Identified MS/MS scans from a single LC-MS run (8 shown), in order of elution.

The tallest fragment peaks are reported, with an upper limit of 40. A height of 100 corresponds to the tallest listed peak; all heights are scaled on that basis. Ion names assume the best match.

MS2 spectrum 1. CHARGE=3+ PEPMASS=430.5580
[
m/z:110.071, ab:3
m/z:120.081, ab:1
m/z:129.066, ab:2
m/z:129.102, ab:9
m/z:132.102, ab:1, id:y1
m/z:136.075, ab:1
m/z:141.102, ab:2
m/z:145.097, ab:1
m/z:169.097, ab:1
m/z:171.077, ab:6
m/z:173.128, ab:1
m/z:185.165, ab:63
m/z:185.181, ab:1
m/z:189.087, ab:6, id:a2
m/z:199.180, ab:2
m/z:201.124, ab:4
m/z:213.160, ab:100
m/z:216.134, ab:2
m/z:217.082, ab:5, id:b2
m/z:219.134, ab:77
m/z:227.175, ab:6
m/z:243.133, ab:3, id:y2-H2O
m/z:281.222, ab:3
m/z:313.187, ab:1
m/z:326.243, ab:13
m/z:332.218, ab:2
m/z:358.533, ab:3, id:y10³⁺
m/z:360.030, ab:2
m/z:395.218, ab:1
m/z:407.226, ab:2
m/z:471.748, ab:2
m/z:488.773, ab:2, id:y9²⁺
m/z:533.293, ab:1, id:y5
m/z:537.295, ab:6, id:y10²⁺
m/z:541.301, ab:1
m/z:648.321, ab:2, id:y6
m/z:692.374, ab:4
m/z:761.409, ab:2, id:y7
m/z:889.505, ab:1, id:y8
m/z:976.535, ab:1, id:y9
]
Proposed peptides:
  TDPSKLDSGKEL 0.90
Formula: C54H92N14O22
Bond coverage: 7 of 11
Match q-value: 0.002
Measured neutral mass: 1288.652 Da

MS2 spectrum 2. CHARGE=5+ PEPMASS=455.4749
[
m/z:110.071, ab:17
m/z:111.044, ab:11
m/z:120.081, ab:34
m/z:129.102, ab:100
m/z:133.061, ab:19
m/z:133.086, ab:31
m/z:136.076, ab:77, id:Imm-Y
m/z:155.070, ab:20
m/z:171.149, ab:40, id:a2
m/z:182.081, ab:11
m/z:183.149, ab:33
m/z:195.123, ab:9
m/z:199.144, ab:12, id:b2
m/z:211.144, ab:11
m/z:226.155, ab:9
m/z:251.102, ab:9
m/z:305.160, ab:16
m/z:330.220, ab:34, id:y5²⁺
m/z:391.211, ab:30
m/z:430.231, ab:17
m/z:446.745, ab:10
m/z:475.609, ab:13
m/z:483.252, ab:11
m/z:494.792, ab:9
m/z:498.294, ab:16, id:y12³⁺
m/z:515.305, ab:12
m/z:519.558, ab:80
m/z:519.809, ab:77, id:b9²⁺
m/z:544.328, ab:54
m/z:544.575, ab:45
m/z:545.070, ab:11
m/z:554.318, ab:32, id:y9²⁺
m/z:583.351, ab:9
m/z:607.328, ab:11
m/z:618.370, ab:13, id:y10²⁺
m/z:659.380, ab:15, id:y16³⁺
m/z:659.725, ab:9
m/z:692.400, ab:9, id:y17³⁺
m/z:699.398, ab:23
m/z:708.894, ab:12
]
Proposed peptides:
  VVVIRVDKEKGYIDLSKRR 0.90
Formula: C101H177N31O28
Bond coverage: 6 of 18
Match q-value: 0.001
Measured neutral mass: 2272.338 Da

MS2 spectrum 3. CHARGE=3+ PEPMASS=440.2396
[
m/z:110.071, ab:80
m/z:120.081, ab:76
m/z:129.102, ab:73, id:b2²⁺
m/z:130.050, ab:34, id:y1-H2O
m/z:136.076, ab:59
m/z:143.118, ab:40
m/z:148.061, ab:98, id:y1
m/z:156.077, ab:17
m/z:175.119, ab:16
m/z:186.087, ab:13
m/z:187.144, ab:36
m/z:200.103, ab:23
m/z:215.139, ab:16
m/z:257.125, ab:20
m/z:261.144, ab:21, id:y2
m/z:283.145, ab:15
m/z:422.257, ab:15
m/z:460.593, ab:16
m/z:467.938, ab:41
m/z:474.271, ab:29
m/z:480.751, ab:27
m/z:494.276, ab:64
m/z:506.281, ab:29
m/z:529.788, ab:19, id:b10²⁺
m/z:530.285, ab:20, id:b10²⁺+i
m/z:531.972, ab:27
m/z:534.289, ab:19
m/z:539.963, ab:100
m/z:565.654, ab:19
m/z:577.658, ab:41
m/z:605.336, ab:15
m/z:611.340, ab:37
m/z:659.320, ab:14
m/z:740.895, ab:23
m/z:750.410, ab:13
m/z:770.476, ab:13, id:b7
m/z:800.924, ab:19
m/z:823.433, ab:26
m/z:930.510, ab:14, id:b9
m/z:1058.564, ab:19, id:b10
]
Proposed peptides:
  KKITIADCGQLE 0.90
Formula: C56H99N15O19S
Bond coverage: 5 of 11
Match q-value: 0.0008
Measured neutral mass: 1317.697 Da

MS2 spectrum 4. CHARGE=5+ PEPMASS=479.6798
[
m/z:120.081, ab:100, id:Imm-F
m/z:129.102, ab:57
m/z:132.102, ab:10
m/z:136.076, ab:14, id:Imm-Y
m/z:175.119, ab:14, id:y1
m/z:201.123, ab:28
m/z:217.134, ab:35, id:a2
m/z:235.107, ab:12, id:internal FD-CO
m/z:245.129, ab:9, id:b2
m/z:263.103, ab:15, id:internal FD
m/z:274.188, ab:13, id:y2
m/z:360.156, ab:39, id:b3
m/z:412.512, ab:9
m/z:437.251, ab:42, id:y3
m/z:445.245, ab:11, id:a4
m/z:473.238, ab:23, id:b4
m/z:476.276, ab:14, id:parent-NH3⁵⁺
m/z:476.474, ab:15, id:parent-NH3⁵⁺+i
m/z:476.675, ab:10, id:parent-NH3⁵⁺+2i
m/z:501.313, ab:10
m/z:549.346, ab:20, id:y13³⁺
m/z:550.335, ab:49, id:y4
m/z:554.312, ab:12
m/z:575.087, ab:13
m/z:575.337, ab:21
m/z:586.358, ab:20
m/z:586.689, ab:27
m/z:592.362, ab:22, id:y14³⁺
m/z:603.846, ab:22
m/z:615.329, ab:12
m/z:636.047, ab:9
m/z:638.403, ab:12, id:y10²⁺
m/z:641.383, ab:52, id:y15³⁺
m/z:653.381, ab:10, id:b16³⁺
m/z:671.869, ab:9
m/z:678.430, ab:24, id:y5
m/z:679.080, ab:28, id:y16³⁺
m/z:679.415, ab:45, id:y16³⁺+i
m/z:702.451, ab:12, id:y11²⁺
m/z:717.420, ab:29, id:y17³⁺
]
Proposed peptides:
  PFDLFENKKKKNNIKLYVR 0.99
Formula: C112H180N30O28
Bond coverage: 12 of 18
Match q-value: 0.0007
Measured neutral mass: 2393.363 Da

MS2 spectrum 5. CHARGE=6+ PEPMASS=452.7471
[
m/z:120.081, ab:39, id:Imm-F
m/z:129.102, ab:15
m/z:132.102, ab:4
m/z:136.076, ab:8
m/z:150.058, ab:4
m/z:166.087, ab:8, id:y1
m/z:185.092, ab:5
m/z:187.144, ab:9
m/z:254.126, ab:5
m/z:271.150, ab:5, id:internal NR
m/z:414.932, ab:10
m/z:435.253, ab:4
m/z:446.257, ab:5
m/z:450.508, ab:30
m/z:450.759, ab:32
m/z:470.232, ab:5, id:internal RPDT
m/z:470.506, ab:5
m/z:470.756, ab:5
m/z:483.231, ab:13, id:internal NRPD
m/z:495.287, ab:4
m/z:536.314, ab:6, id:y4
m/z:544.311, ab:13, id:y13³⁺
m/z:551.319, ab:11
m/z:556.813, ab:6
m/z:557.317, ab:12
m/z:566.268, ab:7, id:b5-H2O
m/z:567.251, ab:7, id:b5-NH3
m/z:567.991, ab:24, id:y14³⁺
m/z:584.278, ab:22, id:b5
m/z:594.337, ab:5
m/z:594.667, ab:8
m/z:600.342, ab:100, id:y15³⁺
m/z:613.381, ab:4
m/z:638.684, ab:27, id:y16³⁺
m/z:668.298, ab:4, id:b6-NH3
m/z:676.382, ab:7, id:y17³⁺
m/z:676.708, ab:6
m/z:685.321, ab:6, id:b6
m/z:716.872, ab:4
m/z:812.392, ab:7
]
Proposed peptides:
  TNRPDTLDPALMRPGRLDRKIEF 0.90
Formula: C117H195N37O35S
Bond coverage: 8 of 22
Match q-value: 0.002
Measured neutral mass: 2710.439 Da

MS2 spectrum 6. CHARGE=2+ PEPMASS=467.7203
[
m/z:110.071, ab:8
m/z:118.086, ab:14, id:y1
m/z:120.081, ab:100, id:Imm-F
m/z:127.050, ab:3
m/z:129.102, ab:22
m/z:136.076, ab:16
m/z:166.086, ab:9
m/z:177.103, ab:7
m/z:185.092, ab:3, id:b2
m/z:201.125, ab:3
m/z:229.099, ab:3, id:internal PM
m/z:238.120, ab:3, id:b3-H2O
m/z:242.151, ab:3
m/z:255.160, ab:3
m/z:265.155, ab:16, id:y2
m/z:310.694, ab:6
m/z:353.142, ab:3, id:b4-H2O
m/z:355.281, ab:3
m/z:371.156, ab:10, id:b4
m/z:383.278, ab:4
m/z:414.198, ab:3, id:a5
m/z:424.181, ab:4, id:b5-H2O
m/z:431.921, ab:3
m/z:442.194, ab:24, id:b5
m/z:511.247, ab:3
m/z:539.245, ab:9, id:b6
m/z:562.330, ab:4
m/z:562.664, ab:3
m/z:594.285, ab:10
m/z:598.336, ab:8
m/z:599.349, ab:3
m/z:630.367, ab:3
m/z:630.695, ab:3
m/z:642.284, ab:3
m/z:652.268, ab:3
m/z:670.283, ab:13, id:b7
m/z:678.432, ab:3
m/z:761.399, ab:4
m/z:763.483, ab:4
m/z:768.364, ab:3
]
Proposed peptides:
  PSADAPMFV 0.99
Formula: C42H63N9O13S
Bond coverage: 6 of 8
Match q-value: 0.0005
Measured neutral mass: 933.426 Da

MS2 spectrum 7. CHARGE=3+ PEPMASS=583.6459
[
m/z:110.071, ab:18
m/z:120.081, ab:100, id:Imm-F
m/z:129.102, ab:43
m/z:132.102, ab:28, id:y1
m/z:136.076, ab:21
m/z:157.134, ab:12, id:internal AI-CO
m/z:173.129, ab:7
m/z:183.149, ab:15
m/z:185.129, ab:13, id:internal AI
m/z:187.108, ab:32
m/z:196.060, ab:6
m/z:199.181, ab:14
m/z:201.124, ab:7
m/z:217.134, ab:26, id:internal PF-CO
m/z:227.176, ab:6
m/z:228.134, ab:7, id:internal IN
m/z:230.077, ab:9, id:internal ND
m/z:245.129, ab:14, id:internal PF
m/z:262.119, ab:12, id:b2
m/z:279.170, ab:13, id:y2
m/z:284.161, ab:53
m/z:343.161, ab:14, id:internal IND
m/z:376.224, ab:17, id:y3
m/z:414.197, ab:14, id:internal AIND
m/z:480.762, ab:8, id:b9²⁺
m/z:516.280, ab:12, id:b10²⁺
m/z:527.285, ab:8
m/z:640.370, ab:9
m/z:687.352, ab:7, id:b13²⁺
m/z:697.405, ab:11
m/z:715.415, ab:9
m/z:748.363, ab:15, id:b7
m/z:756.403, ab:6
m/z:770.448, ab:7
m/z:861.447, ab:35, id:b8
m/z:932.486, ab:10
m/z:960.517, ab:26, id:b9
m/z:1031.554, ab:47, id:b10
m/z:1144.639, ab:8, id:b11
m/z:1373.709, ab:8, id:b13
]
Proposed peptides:
  FNSGKVDIVAINDPFI 0.99
Formula: C81H125N19O24
Bond coverage: 9 of 15
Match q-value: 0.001
Measured neutral mass: 1747.916 Da

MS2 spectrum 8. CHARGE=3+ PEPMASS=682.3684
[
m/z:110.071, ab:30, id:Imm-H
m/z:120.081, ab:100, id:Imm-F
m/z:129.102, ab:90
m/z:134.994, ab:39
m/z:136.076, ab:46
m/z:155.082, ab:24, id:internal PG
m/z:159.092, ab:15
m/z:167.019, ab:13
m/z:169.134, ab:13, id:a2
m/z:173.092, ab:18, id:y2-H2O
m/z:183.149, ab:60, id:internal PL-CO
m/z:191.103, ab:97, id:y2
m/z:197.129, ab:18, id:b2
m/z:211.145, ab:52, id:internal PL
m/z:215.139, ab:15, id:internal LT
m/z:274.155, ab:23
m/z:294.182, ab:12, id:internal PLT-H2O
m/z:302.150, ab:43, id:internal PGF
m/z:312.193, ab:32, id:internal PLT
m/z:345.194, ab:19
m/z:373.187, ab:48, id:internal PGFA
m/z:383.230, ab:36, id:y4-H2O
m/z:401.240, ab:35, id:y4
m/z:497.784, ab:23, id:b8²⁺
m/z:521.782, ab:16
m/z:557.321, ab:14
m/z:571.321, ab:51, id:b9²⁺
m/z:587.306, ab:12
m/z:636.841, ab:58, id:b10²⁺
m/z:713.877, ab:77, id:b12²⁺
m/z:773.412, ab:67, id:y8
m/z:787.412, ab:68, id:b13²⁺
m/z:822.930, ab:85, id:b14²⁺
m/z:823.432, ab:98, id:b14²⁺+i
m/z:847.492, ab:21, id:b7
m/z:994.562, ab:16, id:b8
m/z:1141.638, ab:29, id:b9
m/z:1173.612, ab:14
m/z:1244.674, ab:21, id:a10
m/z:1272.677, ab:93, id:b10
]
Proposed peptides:
  VPFPRLHFFMPGFAPLTA 0.99
Formula: C102H145N23O20S
Bond coverage: 9 of 17
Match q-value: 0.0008
Measured neutral mass: 2044.083 Da

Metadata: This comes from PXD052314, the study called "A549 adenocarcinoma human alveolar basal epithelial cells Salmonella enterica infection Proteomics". Organisms in this study: Escherichia coli and Homo sapiens. Sample conditions: strain: A549; material: cells. Enzyme field: none; sample not digested. Peptides were fragmented with HCD and the spectra were recorded on Orbitrap Exploris 480.